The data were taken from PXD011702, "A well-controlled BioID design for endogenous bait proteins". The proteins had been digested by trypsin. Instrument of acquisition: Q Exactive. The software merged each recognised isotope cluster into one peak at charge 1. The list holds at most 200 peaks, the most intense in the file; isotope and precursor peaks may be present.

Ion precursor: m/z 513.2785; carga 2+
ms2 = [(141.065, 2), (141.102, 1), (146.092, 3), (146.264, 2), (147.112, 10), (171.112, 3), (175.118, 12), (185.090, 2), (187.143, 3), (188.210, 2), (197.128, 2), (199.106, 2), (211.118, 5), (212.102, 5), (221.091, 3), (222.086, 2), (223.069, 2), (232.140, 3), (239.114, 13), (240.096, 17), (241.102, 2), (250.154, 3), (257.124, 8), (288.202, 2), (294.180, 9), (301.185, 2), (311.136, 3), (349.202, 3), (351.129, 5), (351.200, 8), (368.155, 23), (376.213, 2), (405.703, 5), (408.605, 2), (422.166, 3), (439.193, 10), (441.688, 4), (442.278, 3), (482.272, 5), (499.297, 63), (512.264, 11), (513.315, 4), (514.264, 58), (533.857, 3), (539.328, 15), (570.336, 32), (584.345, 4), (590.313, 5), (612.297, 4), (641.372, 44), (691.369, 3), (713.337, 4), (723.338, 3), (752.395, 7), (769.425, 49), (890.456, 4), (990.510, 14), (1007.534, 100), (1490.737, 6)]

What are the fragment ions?
y1: 175.12
y2: 288.20
y4: 499.30
y4(2+): 250.15
y5: 570.34
y6: 641.37
y7: 769.43
b2: 257.12
y4-17: 482.27
y7-17: 752.40
b2-18: 239.11
b2-17: 240.10
b3-17: 368.16
b4-17: 439.19
PN internal: 212.10
b2-17 M+1: 241.10

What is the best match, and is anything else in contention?
QQQAAPNLR
Confidence: secure

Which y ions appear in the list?
y1, y2, y4, y5, y6 and y7.

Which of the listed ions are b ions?
b2.